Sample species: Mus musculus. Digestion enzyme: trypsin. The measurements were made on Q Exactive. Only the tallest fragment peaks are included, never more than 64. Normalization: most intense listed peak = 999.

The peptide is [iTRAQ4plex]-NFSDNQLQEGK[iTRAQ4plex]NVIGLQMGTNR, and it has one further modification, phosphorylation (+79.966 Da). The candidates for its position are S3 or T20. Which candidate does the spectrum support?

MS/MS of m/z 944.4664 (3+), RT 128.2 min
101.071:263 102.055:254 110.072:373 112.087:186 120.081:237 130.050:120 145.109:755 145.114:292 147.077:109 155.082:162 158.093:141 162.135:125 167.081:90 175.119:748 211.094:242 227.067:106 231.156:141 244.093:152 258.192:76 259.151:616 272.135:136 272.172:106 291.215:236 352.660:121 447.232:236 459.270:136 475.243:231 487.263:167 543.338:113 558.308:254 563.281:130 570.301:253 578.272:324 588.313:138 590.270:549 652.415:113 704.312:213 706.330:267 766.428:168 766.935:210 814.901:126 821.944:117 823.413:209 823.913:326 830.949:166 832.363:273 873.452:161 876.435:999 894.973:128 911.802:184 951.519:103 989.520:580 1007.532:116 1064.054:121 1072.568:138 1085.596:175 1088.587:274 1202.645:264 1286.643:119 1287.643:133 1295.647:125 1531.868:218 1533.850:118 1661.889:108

Ion evidence (y(5)+ at 578.272, y(8)+ at 876.435 and y(9)+ at 989.520) fits S3, not T20. So it is S3: [iTRAQ4plex]-NFS[Phospho]DNQLQEGK[iTRAQ4plex]NVIGLQMGTNR.

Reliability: firm, 99%
What each peak is:
175.119  y(1)+
447.232  y(4)+
578.272  y(5)+
706.330  y(6)+
876.435  y(8)+
989.520  y(9)+
1088.587  y(10)+
766.428  y(13)++
830.949  y(14)++
894.973  y(15)++
951.519  y(16)++
1072.568  y(18)++
259.151  b(1)+
158.093  y(1)-NH3+
272.135  y(2)-NH3+
821.944  y(14)-H2O++
1064.054  y(18)-NH3++
475.243  b(3)-H3PO4+
590.270  b(4)-H3PO4+
704.312  b(5)-H3PO4+
832.363  b(6)-H3PO4+
823.413  b(12)-H3PO4++
231.156  a(1)+
911.802  p-H3PO4+++
459.270  int. EGK[iTRAQ4plex]
543.338  int. GK[iTRAQ4plex]NV
101.071  imm Q
102.055  imm E
112.087  imm R-NH3
120.081  imm F
145.109  intact tag
766.935  y(13)++ iso1
823.913  b(12)-H3PO4++ iso1